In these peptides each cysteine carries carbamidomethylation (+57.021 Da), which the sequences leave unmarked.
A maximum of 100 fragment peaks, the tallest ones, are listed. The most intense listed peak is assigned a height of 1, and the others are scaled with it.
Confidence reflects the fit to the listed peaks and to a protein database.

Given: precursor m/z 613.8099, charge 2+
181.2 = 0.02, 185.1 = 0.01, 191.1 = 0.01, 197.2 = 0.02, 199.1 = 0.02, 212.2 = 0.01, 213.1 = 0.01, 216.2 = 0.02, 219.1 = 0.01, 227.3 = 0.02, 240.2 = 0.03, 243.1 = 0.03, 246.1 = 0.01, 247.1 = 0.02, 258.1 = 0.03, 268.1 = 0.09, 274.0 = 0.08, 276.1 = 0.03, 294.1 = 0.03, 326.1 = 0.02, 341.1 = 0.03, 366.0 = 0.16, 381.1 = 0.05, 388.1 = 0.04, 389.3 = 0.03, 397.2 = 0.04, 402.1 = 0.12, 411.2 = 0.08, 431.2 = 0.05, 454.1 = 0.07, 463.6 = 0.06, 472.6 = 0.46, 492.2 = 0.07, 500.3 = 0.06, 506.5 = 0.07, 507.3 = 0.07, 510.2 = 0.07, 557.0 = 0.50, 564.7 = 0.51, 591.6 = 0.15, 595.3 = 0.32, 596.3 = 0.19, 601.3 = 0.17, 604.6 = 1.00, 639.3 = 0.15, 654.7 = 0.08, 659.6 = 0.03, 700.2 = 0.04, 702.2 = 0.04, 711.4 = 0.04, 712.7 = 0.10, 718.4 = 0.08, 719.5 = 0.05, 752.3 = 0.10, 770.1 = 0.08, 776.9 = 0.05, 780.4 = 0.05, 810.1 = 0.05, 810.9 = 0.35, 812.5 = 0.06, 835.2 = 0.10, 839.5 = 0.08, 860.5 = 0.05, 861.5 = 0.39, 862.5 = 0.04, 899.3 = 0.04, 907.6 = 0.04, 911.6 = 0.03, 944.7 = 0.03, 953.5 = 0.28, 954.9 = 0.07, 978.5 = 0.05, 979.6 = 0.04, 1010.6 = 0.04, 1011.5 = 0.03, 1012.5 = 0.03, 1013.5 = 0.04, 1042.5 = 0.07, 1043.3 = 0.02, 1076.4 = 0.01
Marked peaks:
181.2: y1
294.1: y2
381.1: y3
510.2: y4
639.3: y5
752.3: y6
839.5: y7
953.5: y8
557.0: y9++
388.1: b3
276.1: y2-H2O
492.2: y4-H2O
700.2: b6-NH3
246.1: a2
604.6: prec-H2O++
Best hit: LCNSLEESIR(+6.02) (99%)
Intensity explained: 32% | Bonds covered: 9 of 9 | From protein: Regulator of nonsense transcripts 2 (UPF2, Q9HAU5) | Protein positions: 989-998 | Protein's organism: Homo sapiens | Measured neutral mass: 1225.605 Da

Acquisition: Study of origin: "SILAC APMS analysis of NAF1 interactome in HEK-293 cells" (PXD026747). Biological source: Homo sapiens. Sample details: strain: Flp-In T-REx 293; material: cells; time: 3 h induction. Proteins were proteolysed with trypsin. Instrument of acquisition: LTQ Orbitrap Elite. Low-resolution MS/MS; allow 0.5 m/z on fragment masses.